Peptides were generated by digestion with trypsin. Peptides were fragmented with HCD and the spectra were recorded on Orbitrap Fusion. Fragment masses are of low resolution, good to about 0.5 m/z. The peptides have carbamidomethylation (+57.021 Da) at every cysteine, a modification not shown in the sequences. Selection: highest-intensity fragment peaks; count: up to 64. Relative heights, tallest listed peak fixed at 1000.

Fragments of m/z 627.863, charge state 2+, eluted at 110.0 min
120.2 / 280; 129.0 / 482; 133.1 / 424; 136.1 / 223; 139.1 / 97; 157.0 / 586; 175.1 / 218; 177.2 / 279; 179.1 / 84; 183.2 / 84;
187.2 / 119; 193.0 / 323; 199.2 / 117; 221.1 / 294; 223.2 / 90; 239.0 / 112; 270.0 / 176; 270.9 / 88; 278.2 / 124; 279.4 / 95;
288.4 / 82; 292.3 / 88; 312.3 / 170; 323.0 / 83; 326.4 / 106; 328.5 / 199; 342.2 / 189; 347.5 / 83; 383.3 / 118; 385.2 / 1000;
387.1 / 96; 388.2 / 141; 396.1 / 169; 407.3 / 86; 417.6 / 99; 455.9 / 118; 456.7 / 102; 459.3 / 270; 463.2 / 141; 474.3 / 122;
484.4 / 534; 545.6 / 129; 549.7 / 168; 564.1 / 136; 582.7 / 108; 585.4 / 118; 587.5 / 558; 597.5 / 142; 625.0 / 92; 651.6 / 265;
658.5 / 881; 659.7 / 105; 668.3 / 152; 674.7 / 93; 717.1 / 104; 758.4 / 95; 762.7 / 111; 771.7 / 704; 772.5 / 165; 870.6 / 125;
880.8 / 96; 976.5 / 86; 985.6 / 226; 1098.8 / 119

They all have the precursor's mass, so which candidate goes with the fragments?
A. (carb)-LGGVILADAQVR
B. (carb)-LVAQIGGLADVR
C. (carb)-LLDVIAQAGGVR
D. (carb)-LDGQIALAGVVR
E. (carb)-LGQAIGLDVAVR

C
Matching the b and y ions to the spectrum gives 8 for A, 5 for B, 16 for C, 4 for D and 5 for E.

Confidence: 0.90
Fragment assignments: 129.0 -> a1; 157.0 -> b1; 175.1 -> y1; 385.2 -> b3; 388.2 -> y4; 459.3 -> y5; 484.4 -> b4; 587.5 -> y6; 597.5 -> b5; 658.5 -> y7; 668.3 -> b6; 771.7 -> y8; 870.6 -> y9; 985.6 -> y10; 1098.8 -> y11